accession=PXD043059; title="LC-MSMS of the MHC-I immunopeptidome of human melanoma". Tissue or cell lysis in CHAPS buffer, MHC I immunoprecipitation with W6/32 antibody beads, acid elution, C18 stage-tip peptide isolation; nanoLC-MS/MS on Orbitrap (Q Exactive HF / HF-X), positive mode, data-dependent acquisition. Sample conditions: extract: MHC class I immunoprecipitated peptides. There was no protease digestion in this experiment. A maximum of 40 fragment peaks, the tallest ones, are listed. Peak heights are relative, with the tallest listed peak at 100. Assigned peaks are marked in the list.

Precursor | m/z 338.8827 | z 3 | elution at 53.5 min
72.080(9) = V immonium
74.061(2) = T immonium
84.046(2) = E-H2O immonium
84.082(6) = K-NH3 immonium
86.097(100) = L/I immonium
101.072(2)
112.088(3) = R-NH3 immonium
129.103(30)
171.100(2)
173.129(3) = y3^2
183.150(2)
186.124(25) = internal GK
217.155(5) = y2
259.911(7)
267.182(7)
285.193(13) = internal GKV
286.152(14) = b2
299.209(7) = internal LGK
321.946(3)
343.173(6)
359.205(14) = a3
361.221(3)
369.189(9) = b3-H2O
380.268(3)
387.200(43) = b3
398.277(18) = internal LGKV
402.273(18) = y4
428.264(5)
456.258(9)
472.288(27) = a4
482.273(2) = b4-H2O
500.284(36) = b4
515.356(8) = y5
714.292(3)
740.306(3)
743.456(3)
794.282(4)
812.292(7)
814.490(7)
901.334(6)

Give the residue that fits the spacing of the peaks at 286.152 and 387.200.
The gap comes to 101.048. The residue that fits is threonine (T), residue mass 101.048.

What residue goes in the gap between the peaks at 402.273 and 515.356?
Measured gap 113.083 versus residue mass 113.084: a match to leucine or isoleucine (L/I).

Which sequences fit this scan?
RETLLGKVV, probability 0.99

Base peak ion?
m/z 86.097 is identified as L/I immonium, representing the immonium ion of leucine or isoleucine.

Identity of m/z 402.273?
That peak, m/z 402.273, is y4: the last 4 residues (GKVV), charge 1+.